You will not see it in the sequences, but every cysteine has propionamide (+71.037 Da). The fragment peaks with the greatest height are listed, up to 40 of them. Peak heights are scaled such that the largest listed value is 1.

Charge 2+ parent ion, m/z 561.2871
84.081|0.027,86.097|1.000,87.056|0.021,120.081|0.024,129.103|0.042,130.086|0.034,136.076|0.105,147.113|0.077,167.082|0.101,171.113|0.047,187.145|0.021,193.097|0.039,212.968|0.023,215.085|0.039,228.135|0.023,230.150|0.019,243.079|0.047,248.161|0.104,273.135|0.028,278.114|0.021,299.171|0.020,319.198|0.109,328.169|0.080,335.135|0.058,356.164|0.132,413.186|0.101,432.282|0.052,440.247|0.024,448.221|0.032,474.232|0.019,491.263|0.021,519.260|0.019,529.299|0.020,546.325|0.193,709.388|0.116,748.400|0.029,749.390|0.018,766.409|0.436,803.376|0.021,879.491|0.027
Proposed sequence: [Gln->pyro-Glu]-QMIGYNLATK - 99%
Modifications: cyclisation to pyroglutamate on the N-terminus
Formula: C50H80N12O15S
Monoisotopic mass: 1120.5587 Da
Precursor error: +0.9 ppm
Intensity explained: 91%
Bonds covered: 8 of 9
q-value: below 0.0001
Fragment annotation: 84.081 (Imm-K-NH3), 86.097 (Imm-L/I), 87.056 (Imm-N), 129.103 (y1-H2O), 130.086 (y1-NH3), 136.076 (Imm-Y), 147.113 (y1), 171.113 (int. IG), 215.085 (a2), 228.135 (int. NL), 230.150 (y2-H2O), 243.079 (b2), 248.161 (y2), 278.114 (int. YN), 299.171 (int. NLA), 319.198 (y3), 328.169 (a3), 335.135 (int. GYN), 356.164 (b3), 413.186 (b4), 432.282 (y4), 440.247 (y8²⁺), 448.221 (int. IGYN), 529.299 (y5-NH3), 546.325 (y5), 709.388 (y6), 748.400 (y7-H2O), 749.390 (y7-NH3), 766.409 (y7), 803.376 (b7), 879.491 (y8)

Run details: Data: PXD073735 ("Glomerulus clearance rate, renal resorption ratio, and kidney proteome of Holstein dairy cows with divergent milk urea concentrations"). organism=Bos taurus. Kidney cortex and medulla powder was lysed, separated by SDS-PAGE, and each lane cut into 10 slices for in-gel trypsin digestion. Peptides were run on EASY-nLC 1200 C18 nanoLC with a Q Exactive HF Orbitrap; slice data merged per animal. Sample details: strain: German Holstein; material: kidney cortex and medulla; medium: total mixed ration, 15% crude protein. Cleaved with trypsin. Spectra from Q Exactive HF.